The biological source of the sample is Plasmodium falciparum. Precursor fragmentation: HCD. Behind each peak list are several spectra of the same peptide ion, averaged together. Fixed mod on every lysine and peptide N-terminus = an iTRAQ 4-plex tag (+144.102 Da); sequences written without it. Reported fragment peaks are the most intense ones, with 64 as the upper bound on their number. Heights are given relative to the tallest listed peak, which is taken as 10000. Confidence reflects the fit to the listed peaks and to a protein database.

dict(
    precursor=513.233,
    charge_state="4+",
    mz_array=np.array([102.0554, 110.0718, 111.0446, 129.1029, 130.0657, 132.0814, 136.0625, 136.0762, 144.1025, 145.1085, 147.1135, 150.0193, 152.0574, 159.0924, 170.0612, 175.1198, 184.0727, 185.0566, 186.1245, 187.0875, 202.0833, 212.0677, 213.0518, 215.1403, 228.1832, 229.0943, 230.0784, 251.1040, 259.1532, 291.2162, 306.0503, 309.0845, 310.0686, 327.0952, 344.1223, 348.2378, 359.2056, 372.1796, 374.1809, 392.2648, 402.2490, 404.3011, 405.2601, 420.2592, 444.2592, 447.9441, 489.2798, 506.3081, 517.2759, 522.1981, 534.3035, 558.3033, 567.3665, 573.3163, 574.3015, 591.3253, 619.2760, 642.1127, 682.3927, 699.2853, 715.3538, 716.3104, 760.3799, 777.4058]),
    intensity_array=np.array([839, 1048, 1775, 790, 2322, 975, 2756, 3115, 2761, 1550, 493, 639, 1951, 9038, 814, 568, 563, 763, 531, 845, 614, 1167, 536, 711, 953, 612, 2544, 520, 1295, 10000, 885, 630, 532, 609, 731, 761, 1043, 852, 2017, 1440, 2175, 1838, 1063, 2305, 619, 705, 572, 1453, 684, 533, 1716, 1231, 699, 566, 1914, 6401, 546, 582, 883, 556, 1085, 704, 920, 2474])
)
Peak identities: y(1) 291.2162, y(2) 420.2592, y(3) 534.3035, y(4) 591.3253, y(5) 777.4058, b(1) 259.1532, b(2) 374.1809, b(5) 716.3104, y(2)-H2O 402.2490, y(3)-NH3 517.2759, y(4)-H2O 573.3163, y(4)-NH3 574.3015, y(5)-NH3 760.3799, b(5)-NH3 699.2853, internal-DN-CO 202.0833, internal-NN 229.0943, internal-DN 230.0784, internal-DNN 344.1223, immonium E 102.0554, immonium W 159.0924, tag ion 145.1085
Top candidate: NDNNNDNDNVWGNEK [confident, 99%]
Modified residues: only the fixed ones; Theoretical neutral mass: 2048.9028 Da